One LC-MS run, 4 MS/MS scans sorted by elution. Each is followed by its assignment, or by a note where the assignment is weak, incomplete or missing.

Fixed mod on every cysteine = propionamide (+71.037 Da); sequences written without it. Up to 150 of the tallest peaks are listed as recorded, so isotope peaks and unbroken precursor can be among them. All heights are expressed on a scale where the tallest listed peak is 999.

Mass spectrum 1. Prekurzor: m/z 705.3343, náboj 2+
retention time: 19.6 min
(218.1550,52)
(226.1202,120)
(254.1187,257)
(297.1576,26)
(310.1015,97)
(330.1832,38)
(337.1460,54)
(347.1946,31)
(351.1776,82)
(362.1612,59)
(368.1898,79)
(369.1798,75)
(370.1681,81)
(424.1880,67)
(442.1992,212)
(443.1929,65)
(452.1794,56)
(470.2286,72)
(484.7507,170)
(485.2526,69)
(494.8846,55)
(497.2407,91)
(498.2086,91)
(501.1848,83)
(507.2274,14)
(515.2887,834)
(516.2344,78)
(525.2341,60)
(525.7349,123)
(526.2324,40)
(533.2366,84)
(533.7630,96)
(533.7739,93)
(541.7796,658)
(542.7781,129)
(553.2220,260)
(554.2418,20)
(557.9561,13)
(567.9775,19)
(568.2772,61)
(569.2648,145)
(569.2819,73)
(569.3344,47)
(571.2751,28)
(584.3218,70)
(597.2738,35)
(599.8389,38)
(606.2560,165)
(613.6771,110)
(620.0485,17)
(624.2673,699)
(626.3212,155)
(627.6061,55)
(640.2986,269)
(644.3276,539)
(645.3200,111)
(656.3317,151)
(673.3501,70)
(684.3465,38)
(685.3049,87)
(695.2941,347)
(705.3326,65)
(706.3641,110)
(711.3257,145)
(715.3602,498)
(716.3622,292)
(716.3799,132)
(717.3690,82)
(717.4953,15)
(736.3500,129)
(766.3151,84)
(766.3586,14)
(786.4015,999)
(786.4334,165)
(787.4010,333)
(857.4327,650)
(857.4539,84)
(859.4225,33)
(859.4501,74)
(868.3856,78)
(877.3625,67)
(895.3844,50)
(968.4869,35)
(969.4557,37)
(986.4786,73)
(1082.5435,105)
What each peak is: 347.1946 y3 +EAK | 515.2887 y5 +PA | 644.3276 y6 +E | 715.3602 y7 +A | 786.4015 y8 +A | 857.4327 y9 +A | 1082.5435 y11 +PQ | 541.7796 y11 2+ | 553.2220 b5 | 624.2673 b6 +A | 695.2941 b7 +A | 895.3844 b9 +AE | 626.3212 y6-H2O | 968.4869 y10-NH3 | 310.1015 b3-H2O | 606.2560 b6-H2O | 877.3625 b9-H2O | 525.2341 a5 | 705.3326 precursor 2+ | 226.1202 internal-PQ | 297.1576 internal-PQA | 369.1798 internal-AAEP | 568.2772 internal-PQAAAE | 526.2324 a5 isotope | 716.3622 y7 isotope | 717.3690 y7 2nd isotope | 787.4010 y8 isotope
Best hit: (-18.01)-ESEPQAAAEPAEAK
P(correct): 0.70
Other possibilities: none
Observed mass: 1408.654 Da

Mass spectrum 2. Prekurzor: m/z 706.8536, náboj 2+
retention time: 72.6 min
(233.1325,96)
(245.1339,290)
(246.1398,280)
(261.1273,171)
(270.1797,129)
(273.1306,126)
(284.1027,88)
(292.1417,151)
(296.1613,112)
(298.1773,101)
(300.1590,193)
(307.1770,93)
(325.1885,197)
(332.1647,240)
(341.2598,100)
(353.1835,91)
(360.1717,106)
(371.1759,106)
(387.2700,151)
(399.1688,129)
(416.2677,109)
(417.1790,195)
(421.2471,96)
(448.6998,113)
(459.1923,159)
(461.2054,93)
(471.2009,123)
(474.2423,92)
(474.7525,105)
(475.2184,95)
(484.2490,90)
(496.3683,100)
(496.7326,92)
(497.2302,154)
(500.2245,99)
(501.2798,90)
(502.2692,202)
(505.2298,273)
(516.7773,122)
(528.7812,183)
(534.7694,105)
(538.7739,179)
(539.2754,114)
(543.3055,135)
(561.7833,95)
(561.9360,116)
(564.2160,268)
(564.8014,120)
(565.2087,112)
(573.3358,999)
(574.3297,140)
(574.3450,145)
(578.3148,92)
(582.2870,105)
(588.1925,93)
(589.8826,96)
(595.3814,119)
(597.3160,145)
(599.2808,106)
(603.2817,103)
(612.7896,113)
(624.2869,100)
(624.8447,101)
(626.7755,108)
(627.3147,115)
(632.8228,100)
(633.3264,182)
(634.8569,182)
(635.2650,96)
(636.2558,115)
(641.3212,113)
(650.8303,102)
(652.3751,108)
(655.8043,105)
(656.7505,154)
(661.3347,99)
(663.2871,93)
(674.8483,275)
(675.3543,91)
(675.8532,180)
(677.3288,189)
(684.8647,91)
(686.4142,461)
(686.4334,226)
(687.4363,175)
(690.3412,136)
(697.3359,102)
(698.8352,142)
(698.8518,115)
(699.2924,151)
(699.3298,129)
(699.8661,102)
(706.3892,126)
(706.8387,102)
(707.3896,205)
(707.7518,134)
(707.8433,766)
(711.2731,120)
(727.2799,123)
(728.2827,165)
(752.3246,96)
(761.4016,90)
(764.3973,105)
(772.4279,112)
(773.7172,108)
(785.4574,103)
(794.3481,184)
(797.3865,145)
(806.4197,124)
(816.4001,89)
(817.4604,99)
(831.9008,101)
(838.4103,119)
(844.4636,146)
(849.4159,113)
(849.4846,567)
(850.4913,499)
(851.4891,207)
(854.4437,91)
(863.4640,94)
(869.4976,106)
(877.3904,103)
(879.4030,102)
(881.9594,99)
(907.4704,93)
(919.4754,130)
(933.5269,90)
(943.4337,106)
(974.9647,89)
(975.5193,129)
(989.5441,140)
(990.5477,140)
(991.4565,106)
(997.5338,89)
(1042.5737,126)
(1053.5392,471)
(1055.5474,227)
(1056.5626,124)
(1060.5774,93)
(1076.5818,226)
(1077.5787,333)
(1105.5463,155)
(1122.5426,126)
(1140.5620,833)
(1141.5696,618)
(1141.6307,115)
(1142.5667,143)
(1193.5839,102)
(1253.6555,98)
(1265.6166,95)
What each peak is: 387.2700 y3 +IVR | 573.3358 y5 +GE | 686.4142 y6 +L | 849.4846 y7 +Y | 1053.5392 y9 +GM(+15.99) | 1140.5620 y10 +S | 1253.6555 y11 +I | 273.1306 b2 +(+27.99)-MI | 417.1790 b4 +SG | 564.2160 b5 +M(+15.99) | 727.2799 b6 +Y | 989.5441 y9-CH4SO | 561.7833 y10-H2O 2+ | 399.1688 b4-H2O | 245.1339 a2 | 332.1647 a3 | 674.8483 precursor-CH4SO 2+ | 675.3543 precursor-CH4SO 2+ isotope | 850.4913 y7 isotope | 851.4891 y7 2nd isotope | 990.5477 y9-CH4SO isotope | 1141.5696 y10 isotope | 1142.5667 y10 2nd isotope
Best hit: (+27.99)-MISGM(+15.99)YLGEIVR
P(correct): 0.85
Other possibilities: none
Molecular formula: C61H101N15O19S2 | Calculated monoisotopic mass: 1411.6840 Da | Cleavages seen: 8 of 11 | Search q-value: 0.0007 | Observed mass: 1411.693 Da

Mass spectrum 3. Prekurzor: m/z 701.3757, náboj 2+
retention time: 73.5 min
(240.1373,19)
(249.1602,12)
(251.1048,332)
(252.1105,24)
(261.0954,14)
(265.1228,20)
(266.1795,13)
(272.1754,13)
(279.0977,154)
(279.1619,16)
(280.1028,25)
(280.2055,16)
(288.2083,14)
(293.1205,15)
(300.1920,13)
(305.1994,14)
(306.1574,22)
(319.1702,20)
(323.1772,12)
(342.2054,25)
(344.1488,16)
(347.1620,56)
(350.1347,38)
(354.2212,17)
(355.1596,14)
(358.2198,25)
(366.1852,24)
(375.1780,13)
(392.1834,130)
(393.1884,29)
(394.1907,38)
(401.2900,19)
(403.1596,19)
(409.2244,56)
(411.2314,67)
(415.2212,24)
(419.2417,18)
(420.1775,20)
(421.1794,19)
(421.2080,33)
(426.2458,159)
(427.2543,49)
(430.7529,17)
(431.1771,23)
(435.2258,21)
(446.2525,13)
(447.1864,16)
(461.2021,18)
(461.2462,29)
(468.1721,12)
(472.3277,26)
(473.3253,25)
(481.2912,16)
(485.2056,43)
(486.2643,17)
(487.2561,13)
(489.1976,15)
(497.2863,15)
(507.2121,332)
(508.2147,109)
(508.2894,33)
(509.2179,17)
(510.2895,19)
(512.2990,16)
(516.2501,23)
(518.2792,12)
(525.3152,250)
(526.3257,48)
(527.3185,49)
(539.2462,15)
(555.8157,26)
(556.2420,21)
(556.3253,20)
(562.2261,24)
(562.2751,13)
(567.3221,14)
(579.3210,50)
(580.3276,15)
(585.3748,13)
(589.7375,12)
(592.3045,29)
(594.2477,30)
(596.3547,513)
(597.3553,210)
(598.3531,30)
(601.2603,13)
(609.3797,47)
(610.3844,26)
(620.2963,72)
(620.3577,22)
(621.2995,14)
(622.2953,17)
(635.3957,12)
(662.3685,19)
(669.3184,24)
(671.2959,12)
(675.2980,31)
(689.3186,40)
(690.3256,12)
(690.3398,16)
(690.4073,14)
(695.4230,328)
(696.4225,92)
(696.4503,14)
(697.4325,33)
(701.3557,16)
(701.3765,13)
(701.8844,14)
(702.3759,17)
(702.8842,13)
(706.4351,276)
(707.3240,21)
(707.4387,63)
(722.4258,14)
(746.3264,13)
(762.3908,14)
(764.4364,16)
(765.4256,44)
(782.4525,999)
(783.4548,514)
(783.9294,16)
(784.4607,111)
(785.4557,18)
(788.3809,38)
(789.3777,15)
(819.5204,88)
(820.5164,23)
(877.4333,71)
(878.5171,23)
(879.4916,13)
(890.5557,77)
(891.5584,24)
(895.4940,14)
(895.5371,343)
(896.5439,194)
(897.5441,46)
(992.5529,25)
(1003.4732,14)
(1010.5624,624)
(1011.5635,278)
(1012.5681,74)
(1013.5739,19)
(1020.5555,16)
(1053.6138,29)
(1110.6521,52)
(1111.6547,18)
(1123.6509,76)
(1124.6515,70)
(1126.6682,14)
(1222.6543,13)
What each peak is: 272.1754 y2 +PR | 426.2458 y4 +AT(-18.01) | 525.3152 y5 +V | 596.3547 y6 +A | 695.4230 y7 +V | 782.4525 y8 +S | 895.5371 y9 +I | 1010.5624 y10 +D | 1123.6509 y11 +I | 279.0977 b2 +DY | 392.1834 b3 +I | 507.2121 b4 +D | 620.2963 b5 +I | 707.3240 b6 +S | 877.4333 b8 +VA | 409.2244 y4-NH3 | 508.2894 y5-NH3 | 579.3210 y6-NH3 | 764.4364 y8-H2O | 765.4256 y8-NH3 | 878.5171 y9-NH3 | 992.5529 y10-H2O | 489.1976 b4-H2O | 689.3186 b6-H2O | 788.3809 b7-H2O | 251.1048 a2 | 701.3765 precursor 2+ | 300.1920 internal-ISV | 342.2054 internal-IDI | 415.2212 internal-DISV | 252.1105 a2 isotope | 280.1028 b2 isotope | 393.1884 b3 isotope | 508.2147 b4 isotope | 509.2179 b4 2nd isotope | 580.3276 y6-NH3 isotope | 597.3553 y6 isotope | 598.3531 y6 2nd isotope | 621.2995 b5 isotope | 690.3256 b6-H2O isotope | 696.4225 y7 isotope | 701.8844 precursor 2+ isotope | 783.4548 y8 isotope | 784.4607 y8 2nd isotope | 789.3777 b7-H2O isotope | 896.5439 y9 isotope | 897.5441 y9 2nd isotope | 1011.5635 y10 isotope | 1012.5681 y10 2nd isotope | 1013.5739 y10 3rd isotope | 1124.6515 y11 isotope
Best hit: DYIDISVAVAT(-18.01)PR
P(correct): 0.85
Other possibilities: none
Molecular formula: C63H100N16O20 | Calculated monoisotopic mass: 1400.7300 Da | Cleavages seen: 9 of 12 | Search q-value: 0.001 | From protein: Dihydrolipoyllysine-residue succinyltransferase component of 2-oxoglutarate dehydrogenase complex, mitochondrial (DLST, P36957) | Observed mass: 1400.737 Da

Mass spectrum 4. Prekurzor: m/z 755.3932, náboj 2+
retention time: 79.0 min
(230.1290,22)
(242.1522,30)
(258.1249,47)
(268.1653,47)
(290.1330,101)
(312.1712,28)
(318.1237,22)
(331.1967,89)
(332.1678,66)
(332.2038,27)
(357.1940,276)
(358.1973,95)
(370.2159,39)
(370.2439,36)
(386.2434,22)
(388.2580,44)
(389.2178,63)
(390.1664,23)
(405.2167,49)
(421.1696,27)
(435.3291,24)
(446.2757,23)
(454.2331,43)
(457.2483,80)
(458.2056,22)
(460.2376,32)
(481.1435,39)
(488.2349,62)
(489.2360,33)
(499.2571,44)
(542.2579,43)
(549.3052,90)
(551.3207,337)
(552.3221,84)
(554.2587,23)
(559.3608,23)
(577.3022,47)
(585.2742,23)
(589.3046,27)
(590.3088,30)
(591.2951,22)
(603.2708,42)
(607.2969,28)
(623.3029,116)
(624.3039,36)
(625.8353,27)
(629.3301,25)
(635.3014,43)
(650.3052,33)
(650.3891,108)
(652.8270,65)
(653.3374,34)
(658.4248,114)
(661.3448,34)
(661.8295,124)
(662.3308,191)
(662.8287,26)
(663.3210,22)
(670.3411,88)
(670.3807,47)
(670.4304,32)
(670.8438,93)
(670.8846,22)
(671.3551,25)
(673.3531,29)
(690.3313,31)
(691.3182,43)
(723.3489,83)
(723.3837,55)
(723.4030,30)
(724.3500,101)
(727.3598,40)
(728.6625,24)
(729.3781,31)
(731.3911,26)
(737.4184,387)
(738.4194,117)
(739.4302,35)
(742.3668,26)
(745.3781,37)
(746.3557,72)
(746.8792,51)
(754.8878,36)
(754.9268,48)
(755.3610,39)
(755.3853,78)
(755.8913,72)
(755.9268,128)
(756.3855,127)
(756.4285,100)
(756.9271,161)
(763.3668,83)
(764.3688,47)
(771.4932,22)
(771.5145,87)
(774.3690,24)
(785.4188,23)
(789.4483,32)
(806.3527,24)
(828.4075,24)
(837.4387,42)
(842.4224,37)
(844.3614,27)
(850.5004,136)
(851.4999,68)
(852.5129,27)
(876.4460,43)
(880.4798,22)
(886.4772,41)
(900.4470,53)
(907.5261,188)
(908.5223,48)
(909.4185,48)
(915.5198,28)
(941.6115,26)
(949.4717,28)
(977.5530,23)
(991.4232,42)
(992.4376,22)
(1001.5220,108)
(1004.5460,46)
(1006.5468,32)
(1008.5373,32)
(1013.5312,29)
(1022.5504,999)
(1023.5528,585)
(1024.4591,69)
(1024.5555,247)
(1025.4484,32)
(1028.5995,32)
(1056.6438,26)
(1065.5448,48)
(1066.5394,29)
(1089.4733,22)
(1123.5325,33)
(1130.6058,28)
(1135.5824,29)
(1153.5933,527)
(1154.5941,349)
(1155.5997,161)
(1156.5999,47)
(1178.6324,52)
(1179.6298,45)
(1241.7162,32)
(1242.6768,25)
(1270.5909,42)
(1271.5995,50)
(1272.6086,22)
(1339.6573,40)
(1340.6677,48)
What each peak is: no assignments
Best hit: unidentified
Observed mass: 1508.772 Da

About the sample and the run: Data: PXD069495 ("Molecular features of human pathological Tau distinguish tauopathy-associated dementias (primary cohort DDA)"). Species sampled: Homo sapiens. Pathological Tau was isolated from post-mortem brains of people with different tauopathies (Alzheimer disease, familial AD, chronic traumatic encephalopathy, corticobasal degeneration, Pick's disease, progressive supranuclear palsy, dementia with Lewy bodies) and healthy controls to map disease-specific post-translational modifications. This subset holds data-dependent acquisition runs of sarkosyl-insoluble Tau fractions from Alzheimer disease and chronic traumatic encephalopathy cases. Conditions of this sample: material: cerebral cortex; clinical group: chronic traumatic encephalopathy; extract: sarkosyl-insoluble fraction. The protein sample was treated with trypsin for digestion. MS instrument: timsTOF Pro.